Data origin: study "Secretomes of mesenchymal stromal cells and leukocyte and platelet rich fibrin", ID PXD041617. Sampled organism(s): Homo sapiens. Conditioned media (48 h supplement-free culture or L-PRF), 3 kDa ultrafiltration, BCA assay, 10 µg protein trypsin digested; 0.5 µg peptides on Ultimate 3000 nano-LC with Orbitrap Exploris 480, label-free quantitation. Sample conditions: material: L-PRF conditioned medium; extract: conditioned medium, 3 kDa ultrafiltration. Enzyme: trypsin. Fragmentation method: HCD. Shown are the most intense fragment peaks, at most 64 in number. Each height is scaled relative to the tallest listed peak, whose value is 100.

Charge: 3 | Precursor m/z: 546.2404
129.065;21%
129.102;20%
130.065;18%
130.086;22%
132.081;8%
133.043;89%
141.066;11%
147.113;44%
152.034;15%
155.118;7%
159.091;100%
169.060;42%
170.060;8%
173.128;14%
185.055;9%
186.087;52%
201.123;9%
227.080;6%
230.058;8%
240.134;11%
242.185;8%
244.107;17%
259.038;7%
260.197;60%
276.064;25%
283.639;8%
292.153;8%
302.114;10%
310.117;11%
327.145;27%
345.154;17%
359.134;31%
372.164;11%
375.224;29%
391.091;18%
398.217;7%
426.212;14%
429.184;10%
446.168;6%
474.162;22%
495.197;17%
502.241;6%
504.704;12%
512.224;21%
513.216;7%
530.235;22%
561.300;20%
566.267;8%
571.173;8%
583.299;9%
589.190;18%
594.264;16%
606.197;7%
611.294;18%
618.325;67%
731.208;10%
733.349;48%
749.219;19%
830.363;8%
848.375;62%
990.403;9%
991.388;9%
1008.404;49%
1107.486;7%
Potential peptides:
1. GQWGTVC[Carbamidomethyl]DDGWDIK, high, 99%
Mods: carbamidomethylation on C7; Monoisotopic mass: 1635.6988 Da; Share of listed intensity explained: 78%; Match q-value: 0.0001; Residues whose order the peaks leave open: G1-Q2
Peak identities:
129.102: y1-H2O
130.086: y1-NH3
133.043: C(cam) immonium
147.113: y1
159.091: W immonium
169.060: b2-NH3
173.128: int(TV-CO)
186.087: b2
201.123: int(TV)
242.185: y2-H2O
244.107: int(WG)
260.197: y2
276.064: int(C[Carbamidomethyl]D)
302.114: int(WD)
327.145: int(WGT-H2O)
345.154: int(WGT)
359.134: int(DGW)
372.164: b3
375.224: y3
391.091: int(C[Carbamidomethyl]DD)
429.184: b4
474.162: int(DDGW)
502.241: a5
504.704: y8^2
512.224: b5-H2O
513.216: b5-NH3
530.235: b5
561.300: y4
611.294: b6-H2O
618.325: y5
733.349: y6
830.363: y7-H2O
848.375: y7
990.403: y8-H2O
991.388: y8-NH3
1008.404: y8
1107.486: y9